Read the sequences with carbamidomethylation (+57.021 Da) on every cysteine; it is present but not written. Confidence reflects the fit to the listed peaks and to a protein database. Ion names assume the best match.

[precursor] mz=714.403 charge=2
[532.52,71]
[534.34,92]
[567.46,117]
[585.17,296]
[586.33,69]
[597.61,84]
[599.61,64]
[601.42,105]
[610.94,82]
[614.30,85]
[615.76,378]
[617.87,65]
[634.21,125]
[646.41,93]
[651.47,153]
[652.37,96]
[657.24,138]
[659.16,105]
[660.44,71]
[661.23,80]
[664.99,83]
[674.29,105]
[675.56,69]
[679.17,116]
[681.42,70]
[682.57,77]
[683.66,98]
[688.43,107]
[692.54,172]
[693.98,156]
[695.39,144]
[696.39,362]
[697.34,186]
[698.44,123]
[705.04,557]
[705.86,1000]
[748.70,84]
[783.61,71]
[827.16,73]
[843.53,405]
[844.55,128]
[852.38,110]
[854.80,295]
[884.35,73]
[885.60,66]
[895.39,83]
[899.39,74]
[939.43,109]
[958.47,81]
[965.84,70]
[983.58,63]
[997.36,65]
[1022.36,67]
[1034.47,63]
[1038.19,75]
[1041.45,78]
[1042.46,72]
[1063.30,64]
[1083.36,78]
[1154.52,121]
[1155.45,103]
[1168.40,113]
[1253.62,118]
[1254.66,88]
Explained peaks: 601.42 y5; 843.53 y7; 958.47 y8; 585.17 b5; 1041.45 b9; 1154.52 b10; 1253.62 b11; 681.42 b6-NH3; 705.86 parent-H2O++; 586.33 b5 iso1; 844.55 y7 iso1; 1155.45 b10 iso1; 1254.66 b11 iso1
Sequence: RANQDLETLLVR (99%)
Intensity explained: 31%
Bonds covered: 6 of 11
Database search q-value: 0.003
Organism: Ceratopteris richardii
Precursor neutral mass: 1426.791 Da

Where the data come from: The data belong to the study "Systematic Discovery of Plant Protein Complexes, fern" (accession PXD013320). Organism(s): Ceratopteris richardii. For digestion, trypsin was used. The instrument in this experiment was Orbitrap Fusion. Fragment m/z values are accurate only to about 0.5.